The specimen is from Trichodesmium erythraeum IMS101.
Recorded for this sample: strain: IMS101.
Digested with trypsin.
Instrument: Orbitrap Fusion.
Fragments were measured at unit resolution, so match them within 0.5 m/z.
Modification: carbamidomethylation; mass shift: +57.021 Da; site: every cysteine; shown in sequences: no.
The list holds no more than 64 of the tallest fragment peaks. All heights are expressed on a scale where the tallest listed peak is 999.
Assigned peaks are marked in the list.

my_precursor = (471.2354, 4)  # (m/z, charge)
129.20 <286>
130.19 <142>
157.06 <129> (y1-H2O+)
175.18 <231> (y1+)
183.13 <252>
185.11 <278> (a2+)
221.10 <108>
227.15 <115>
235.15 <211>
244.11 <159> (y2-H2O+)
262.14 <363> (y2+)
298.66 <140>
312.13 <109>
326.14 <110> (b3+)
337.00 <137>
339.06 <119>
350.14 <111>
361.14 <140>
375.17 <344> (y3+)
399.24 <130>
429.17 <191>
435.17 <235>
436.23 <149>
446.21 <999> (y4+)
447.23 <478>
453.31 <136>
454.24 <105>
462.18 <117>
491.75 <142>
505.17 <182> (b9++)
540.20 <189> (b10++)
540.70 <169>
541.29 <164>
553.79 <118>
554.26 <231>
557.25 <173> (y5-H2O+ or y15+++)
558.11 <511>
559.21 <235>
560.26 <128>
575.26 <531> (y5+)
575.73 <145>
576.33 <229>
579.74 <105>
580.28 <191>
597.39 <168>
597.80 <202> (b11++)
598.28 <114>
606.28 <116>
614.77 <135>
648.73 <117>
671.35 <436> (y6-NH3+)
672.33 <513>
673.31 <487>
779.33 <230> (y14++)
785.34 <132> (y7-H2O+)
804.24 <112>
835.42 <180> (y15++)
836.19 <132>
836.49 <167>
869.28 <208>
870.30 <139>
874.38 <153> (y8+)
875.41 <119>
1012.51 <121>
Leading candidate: DPLSSHPHHADIEALSR (confident, 99%)
Modifications: none
Formula: C80H124N26O27
Monoisotopic mass: 1880.9129 Da
Precursor error: -0.2 ppm
Backbone bonds with an ion: 10 of 16
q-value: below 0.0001
Protein: Methylglyoxal synthase (mgsA, Q10YJ6)
Location: 233-249
Species: Trichodesmium erythraeum
Order not shown by the fragments: D1-P2, S4-H9